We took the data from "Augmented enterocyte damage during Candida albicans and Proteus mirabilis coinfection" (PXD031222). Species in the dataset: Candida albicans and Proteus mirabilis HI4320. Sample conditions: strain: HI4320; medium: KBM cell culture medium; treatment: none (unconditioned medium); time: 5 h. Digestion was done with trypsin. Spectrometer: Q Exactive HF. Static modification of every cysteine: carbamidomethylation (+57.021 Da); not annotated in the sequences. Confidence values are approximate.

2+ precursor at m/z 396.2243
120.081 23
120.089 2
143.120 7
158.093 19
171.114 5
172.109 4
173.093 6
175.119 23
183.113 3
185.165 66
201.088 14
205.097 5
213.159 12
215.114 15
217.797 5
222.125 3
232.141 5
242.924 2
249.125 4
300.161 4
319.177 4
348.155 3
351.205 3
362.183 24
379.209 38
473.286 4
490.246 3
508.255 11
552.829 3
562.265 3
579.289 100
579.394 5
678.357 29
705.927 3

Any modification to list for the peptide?
No, none to report.

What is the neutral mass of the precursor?
It is 790.434 Da, since (m/z − 1.00728) × 2 gives that value.

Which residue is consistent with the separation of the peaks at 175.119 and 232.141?
That is a gap of 57.022, so it matches glycine (G) (residue mass 57.021).

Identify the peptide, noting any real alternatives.
* IVAEFGR (99%)

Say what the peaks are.
175.119: y1, 232.141: y2, 379.209: y3, 508.255: y4, 579.289: y5, 678.357: y6, 213.159: b2, 158.093: y1-NH3, 215.114: y2-NH3, 362.183: y3-NH3, 490.246: y4-H2O, 562.265: y5-NH3, 185.165: a2, 143.120: internal VA-CO, 171.114: internal VA, 173.093: internal AE-CO, 201.088: internal AE, 205.097: internal FG, 348.155: internal AEF, 120.081: imm. F

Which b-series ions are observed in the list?
b2.